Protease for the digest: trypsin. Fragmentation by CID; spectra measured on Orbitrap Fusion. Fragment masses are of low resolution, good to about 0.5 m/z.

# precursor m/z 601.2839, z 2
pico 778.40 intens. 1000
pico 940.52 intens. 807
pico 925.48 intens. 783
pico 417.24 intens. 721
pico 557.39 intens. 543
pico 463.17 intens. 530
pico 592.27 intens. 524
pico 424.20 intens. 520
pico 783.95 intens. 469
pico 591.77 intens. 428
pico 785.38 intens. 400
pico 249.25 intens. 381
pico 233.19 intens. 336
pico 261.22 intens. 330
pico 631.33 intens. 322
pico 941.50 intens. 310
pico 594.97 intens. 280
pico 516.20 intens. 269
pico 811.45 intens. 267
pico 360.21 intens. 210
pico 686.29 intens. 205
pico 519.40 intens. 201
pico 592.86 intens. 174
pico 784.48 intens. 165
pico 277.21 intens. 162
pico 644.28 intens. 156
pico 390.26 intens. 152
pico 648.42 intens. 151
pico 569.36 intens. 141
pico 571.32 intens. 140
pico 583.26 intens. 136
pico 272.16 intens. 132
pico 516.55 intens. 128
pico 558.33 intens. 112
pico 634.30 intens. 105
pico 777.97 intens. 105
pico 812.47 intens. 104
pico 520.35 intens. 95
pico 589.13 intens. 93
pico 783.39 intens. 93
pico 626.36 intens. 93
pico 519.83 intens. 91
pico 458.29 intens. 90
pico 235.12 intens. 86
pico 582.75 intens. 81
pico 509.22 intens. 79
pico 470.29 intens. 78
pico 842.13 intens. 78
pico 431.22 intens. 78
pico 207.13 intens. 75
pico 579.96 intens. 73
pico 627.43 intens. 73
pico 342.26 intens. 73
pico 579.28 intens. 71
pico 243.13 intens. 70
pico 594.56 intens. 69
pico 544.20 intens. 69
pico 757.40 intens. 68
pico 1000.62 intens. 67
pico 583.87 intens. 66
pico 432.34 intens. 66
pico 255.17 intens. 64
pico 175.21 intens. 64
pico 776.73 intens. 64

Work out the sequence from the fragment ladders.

The precursor appears at m/z 601.2839 with charge 2+; its neutral mass is 1200.553 Da.

Here is the y series, read from the C-terminus and starting from water plus a proton (19.018):
y1 175.21: +156.19 = R
y3 360.21: +185.00 = a gap that fits A + N, or G + K/Q (order open)
y4 417.24: +57.03 = G
y5 516.20: +98.96 = V
y6 631.33: +115.13 = D
y7 778.40: +147.07 = F
y8 925.48: +147.08 = maybe F, or M(+15.99)
Subtracting the last y ion from MH+: 276.08 = a gap that fits E + F, or E + M(+15.99), or L/I + Y (order open)

b fragments, read from the N-terminus, starting with one proton (1.007):
b2 277.21: +276.20 = a gap that fits E + F, or E + M(+15.99), or L/I + Y (order open)
b3 424.20: +146.99 = maybe F, or M(+15.99)
b4 571.32: +147.12 = F
b5 686.29: +114.97 = D
b6 785.38: +99.09 = V

That gives [276.20 Da][146.99 Da]FDVG[185.00 Da]R; these steps do not settle the rest.

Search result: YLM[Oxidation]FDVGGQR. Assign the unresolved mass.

Gap 276.20 -> YL (276.147)
Gap 146.99 -> M[Oxidation] (147.035)
Gap 185.00 -> GQ (185.080)
Whole peptide: calculated 1200.560 Da, measured 1200.553.

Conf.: almost certain
Peaks accounted for:
175.21 y1+
249.25 a2+
277.21 b2+
342.26 y3-H2O+
360.21 y3+
417.24 y4+
424.20 b3+
463.17 y8++
516.20 y5+
519.83 y9++
571.32 b4+
592.27 prec-H2O++
631.33 y6+
686.29 b5+
757.40 a6+
778.40 y7+
785.38 b6+
925.48 y8+